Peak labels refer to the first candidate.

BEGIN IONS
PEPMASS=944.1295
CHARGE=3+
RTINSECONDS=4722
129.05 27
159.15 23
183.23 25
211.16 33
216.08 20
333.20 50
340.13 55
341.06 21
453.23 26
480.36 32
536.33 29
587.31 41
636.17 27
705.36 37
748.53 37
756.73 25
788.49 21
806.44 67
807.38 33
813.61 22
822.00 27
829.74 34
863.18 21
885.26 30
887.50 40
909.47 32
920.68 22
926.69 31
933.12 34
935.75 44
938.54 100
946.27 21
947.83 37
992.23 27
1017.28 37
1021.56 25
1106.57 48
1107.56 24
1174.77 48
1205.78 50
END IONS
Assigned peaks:
| m/z | ion |
|---|---|
| 938.54 | p-H2O^3 |
| 806.44 | y7 |
| 333.20 | y3 |
| 1205.78 | y10 |
| 1106.57 | y9 |
| 587.31 | b11^2 |
| 887.50 | b8 |
| 705.36 | y6 |
| 829.74 | y14^2 |
| 807.38 | y7 M+1 |
| 636.17 | b12^2 |
| 756.73 | b14^2 |
| 1107.56 | y9 M+1 |
| 159.15 | W immonium |
| 813.61 | b15^2 |
| 788.49 | b7 |
| 863.18 | b16^2 |
Proposed sequence: TLHDTGYVTNAPLEIVNWTNEEGTR
Chance of being right: 90%
Modified residues: none | Molecular formula: C123H188N34O43 | Bonds covered: 10 of 24 | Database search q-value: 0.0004 | Measured neutral mass: 2829.367 Da | Stretches of unproven order: T1-Y7, T9-A11, L13-E14, N17-W18, N20-E22, G23-R25

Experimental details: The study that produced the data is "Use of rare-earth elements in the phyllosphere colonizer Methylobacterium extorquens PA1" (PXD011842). The sample was prepared from Methylorubrum extorquens PA1. Cells lysed in 8 M urea by sonication, reduced with TCEP, alkylated with iodoacetamide, trypsin-digested, C18-desalted; nanoLC on a 50 cm EASY-Spray C18 column, Orbitrap Fusion DDA top-speed with HCD and ion-trap MS2. Recorded for this sample: strain: PA1; material: bacterial cells; setting: in planta (Arabidopsis thaliana phyllosphere). Proteins were subjected to digestion with trypsin. Note that the data were acquired on Orbitrap Fusion with HCD fragmentation. The fragment scans are low resolution (about ±0.5 m/z).